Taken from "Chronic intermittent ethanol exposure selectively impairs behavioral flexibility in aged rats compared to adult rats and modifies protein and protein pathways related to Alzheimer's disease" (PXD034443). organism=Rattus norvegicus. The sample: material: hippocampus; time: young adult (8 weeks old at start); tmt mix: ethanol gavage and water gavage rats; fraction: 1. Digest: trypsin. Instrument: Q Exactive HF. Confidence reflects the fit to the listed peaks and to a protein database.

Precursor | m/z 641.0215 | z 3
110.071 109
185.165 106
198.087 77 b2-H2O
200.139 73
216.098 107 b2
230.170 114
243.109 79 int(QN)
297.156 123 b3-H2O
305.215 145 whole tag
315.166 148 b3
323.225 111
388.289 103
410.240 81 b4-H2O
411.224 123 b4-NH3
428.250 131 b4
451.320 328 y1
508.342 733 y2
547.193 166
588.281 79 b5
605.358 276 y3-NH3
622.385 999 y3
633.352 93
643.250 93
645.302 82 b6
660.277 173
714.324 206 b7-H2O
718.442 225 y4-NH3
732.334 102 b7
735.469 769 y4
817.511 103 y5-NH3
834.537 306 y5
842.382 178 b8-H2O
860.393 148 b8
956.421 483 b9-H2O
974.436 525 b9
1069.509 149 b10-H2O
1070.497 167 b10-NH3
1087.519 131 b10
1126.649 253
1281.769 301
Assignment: QSVLC[Carbamidomethyl]GSQNIVLNGK[TMTpro]
P(correct): 99%
Elemental formula: C75[13C]7H142N22[15N]2O26S | Calculated monoisotopic mass: 1920.0423 Da | Error: +0.2 ppm | Share of listed intensity explained: 81% | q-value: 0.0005 | Taxon: Rattus norvegicus | Stretches of unproven order: Q1-S2